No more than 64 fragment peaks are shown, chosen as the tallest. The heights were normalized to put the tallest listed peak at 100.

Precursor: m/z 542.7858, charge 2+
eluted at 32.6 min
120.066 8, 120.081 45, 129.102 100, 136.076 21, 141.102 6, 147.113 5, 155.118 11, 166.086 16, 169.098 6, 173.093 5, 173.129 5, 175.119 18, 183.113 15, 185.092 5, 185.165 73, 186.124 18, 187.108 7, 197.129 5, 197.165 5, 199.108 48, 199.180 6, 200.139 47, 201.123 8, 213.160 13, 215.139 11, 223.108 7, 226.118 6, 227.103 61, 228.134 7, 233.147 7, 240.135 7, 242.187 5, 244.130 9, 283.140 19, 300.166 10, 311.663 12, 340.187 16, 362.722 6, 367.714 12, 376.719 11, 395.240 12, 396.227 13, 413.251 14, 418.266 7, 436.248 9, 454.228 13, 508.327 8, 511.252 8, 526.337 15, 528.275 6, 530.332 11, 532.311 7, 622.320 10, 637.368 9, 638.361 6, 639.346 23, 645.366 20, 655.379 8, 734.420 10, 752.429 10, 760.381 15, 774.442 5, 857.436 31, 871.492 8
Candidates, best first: {"NLPDDELLR": "85%"}
PTMs: none
Calculated monoisotopic mass: 1083.5560 Da
Precursor error: +0.9 ppm
Explained intensity: 15%
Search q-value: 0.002
Peptide ends: one end was not made by the enzyme
Order taken from the database: N1-L2, E6-L8
Peaks accounted for: a2+ 200.139, y7+ 857.436, y5+ 645.366, y1+ 175.119, y6+ 760.381, y4+ 530.332, b2+ 228.134

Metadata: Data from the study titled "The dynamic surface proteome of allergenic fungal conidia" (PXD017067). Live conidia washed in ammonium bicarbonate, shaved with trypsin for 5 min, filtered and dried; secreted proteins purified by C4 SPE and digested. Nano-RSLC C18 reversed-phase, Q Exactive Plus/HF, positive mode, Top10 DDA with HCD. Experimental condition: organism: Alternaria alternata; material: resting conidia. Digested with trypsin.